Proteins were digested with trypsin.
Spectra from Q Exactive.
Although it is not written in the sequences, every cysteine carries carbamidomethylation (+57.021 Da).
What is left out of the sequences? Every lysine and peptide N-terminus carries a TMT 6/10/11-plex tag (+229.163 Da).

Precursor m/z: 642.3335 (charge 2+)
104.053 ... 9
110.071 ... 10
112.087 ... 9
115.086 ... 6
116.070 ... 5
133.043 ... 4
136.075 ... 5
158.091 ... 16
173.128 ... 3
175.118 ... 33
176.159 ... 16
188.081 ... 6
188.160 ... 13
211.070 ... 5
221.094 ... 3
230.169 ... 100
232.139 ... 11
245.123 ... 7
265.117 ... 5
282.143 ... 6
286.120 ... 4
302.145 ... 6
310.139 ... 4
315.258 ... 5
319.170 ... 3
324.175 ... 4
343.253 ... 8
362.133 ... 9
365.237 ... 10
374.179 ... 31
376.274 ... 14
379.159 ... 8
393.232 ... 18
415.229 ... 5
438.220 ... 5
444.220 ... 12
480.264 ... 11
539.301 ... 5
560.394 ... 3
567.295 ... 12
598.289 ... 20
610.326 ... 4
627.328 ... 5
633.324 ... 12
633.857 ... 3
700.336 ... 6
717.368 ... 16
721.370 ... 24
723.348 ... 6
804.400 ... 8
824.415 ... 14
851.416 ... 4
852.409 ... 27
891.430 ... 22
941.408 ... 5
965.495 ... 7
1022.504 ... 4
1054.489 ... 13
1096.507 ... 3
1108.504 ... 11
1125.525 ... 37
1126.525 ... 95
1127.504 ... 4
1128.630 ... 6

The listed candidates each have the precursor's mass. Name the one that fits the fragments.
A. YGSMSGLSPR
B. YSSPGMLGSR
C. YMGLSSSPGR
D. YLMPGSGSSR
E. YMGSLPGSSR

Option B. Matched b and y ions per candidate: 3 for A, 12 for B, 4 for C, 4 for D and 4 for E.

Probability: 0.99
What each peak is:
104.053: M immonium
112.087: R-NH3 immonium
136.075: Y immonium
158.091: y1-NH3+
175.118: y1+
230.169: tag ion
245.123: y2-NH3+
286.120: internal PGM
302.145: y3-NH3+
319.170: y3+
365.237: a1+
393.232: b1+
415.229: y4-NH3+
480.264: b2+
539.301: a3+
567.295: b3+
633.324: p-H2O++
700.336: y7-NH3+
717.368: y7+
721.370: b5+
804.400: y8+
824.415: a6+
852.409: b6+
891.430: y9+
965.495: b7+
1022.504: b8+